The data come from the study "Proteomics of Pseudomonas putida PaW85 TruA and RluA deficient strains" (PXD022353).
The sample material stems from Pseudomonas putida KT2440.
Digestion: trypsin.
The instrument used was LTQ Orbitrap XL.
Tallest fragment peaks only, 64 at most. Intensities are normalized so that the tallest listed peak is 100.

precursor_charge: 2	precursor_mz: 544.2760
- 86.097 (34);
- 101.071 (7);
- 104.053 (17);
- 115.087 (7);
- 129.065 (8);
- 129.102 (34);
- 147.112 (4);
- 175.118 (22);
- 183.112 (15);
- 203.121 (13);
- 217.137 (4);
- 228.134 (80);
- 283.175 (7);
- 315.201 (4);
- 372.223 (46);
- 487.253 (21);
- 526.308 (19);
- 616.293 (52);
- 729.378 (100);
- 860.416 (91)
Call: AGVMLEDGPAK (high)
Mods: none
Chemical formula: C46H78N12O16S
Calculated mass: 1086.5379 Da
Share of listed intensity explained: 85%
Bonds covered: 8 of 10
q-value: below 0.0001
Source protein: Pseudouridine synthase (rluB, A0A140FWP7)
Order taken from the database: A1-G2, P9-A10
What each peak is: y7 729.378 | y8 860.416 | b3 228.134 | y6 616.293 | y4 372.223 | Imm-L/I 86.097 | y1-H2O 129.102 | y5 487.253 | Imm-M 104.053 | b2 129.065 | a2 101.071 | y1 147.112 | y3 315.201